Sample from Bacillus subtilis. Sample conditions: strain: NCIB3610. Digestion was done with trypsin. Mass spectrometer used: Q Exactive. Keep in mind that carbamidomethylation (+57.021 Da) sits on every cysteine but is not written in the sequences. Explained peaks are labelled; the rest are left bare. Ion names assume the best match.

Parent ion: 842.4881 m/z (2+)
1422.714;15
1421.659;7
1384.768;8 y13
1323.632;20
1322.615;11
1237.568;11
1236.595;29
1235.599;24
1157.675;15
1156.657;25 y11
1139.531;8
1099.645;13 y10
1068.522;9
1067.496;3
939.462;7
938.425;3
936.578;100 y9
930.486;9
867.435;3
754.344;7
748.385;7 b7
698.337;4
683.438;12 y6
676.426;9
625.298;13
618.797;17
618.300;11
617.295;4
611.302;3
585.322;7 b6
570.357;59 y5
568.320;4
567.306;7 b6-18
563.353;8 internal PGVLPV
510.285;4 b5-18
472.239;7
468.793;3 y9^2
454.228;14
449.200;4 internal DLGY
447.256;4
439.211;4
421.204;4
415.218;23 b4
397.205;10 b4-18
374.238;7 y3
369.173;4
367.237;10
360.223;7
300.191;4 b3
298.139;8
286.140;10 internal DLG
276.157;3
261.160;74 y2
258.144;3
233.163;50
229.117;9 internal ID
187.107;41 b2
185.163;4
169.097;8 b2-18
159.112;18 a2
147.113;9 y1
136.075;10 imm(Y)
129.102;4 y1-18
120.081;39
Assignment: SVIDLGYPGVLPVLNK (very strong)
Chemical formula: C79H130N18O22; Error: +0.6 ppm; Matched intensity: 54%; Bond coverage: 11 of 15; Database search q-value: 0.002; Protein's organism: Bacillus subtilis; Measured neutral mass: 1682.962 Da; Termini: one end was not made by the enzyme; Residues whose order the peaks leave open: S1-V2, P8-V10, P12-V13